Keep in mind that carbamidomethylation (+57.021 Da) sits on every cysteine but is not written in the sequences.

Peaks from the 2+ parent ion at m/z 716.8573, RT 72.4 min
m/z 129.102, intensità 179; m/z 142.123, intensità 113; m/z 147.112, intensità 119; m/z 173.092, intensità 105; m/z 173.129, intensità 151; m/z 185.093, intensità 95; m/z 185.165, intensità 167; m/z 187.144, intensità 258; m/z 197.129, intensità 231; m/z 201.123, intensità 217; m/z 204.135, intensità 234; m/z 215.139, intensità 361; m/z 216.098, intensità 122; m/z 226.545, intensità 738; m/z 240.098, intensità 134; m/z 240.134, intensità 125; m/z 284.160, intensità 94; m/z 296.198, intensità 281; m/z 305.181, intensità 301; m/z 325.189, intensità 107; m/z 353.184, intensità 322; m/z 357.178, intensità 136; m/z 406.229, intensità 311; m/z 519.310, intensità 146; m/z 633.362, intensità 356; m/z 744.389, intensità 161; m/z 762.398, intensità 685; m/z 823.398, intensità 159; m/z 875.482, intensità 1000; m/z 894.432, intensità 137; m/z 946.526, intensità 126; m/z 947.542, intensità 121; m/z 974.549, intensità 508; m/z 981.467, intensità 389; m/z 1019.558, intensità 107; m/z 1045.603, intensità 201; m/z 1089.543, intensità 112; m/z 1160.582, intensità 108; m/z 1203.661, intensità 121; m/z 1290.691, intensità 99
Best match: [-17.0265]-QQLVSAGYDDVVR - probable
Modified residues: cyclisation to pyroglutamate on the N-terminus; Molecular formula: C62H97N17O22; Theoretical neutral mass: 1431.6994 Da; Mass error: +0.4 ppm; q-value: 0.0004; Precursor neutral mass: 1431.700 Da
Annotated peaks:
b_2	240.10
a_3	325.19
b_3	353.18
y_7	823.40
y_8	894.43
y_9	981.47

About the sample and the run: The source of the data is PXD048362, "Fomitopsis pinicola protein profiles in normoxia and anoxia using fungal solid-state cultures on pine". Sample: Fomitopsis pinicola. Peptides were produced with trypsin as the protease. The spectra were recorded on Orbitrap Exploris 480.